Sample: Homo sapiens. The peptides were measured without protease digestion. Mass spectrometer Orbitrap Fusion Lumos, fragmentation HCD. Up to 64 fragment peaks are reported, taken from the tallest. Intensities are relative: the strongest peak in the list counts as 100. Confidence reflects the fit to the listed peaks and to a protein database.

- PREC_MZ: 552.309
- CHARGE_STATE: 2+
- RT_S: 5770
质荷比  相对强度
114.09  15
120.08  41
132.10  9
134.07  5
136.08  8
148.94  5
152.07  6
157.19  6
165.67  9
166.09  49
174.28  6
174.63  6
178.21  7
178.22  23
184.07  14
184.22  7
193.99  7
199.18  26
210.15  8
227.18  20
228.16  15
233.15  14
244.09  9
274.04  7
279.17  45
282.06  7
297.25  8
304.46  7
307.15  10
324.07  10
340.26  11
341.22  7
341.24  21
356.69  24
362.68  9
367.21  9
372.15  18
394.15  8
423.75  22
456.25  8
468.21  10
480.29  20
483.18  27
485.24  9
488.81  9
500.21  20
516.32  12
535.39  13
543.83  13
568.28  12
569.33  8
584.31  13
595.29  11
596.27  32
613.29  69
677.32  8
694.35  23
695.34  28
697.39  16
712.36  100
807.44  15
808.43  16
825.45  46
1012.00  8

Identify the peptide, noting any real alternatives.
QQDQLVLIF
Estimated confidence: almost certain

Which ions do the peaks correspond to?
{"166.09": "y1", "279.17": "y2", "372.15": "b3", "500.21": "b4", "613.29": "b5", "712.36": "b6", "825.45": "b7", "483.18": "b4-NH3", "595.29": "b5-H2O", "596.27": "b5-NH3", "694.35": "b6-H2O", "695.34": "b6-NH3", "807.44": "b7-H2O", "199.18": "int. LI-CO", "227.18": "int. LI", "244.09": "int. QD", "341.22": "int. QLV", "456.25": "int. DQLV", "485.24": "int. QDQL", "120.08": "F immonium"}

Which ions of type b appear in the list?
b3, b4, b5, b6 and b7.

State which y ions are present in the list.
y1 and y2.